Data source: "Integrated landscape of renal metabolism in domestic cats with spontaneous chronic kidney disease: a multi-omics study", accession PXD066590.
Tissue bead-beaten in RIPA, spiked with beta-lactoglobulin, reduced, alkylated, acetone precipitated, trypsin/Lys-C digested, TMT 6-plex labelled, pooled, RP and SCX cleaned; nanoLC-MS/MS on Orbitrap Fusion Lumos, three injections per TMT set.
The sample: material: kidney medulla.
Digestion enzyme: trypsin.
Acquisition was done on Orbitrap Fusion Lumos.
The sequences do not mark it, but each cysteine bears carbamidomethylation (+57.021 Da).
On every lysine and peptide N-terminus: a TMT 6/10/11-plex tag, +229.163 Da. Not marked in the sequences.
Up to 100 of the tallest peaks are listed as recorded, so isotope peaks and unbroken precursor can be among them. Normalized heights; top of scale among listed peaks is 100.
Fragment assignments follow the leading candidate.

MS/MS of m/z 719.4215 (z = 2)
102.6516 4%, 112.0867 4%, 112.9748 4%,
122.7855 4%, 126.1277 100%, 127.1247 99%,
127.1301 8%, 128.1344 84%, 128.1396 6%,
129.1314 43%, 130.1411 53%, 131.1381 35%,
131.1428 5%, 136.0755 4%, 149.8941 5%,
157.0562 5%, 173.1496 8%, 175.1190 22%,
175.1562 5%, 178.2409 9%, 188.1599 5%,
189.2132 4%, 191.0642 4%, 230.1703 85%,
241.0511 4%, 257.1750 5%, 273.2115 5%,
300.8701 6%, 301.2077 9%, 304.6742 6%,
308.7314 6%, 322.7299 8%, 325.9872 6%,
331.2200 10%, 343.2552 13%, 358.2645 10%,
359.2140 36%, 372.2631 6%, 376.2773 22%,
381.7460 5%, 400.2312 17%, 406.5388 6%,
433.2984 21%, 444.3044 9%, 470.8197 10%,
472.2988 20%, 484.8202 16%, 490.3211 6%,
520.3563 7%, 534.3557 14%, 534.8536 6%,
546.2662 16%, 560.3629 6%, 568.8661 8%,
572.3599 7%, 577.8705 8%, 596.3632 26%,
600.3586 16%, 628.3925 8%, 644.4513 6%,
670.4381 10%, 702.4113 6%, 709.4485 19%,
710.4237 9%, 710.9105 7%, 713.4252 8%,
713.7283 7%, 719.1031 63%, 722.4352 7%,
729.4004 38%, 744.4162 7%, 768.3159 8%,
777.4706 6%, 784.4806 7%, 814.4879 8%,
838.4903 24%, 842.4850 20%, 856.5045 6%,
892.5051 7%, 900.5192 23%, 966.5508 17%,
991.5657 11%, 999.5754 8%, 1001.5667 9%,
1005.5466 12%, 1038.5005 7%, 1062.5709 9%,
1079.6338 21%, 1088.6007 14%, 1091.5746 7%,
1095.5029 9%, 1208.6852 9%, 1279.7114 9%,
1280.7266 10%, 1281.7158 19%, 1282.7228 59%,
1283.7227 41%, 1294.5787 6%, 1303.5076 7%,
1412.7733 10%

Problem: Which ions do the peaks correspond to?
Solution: y1 +K = 376.28; y2 +G = 433.30; y3 +Y = 596.36; y4 +L = 709.45; y5 +E = 838.49; y6 +Q = 966.55; y7 +I = 1079.63; b1 +E = 359.21; b2 +I = 472.30; b3 +Q = 600.36; b4 +E = 729.40; b5 +L = 842.49; b6 +Y = 1005.55; b7 +G = 1062.57; y1-H2O = 358.26; a1 = 331.22; a2 = 444.30; a3 = 572.36; a5 = 814.49; precursor-H2O²⁺ = 710.42; precursor-NH3²⁺ = 710.91; imm(Y) = 136.08; tag ion = 230.17; tag reporter = 126.13; tag reporter = 127.12; tag reporter = 127.13; tag reporter = 128.13; tag reporter = 128.14; tag reporter = 129.13; tag reporter = 130.14; tag reporter = 131.14; tag reporter = 131.14

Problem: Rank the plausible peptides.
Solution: EIQELYGK
Certainty: very strong, 99%

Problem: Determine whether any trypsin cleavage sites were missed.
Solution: Missed cleavages: none.

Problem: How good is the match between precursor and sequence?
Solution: From the calculated m/z, 719.4213, an error of +0.3 ppm follows.

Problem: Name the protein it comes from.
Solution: Matrilysin (MMP7, P55032), residues 248 to 255.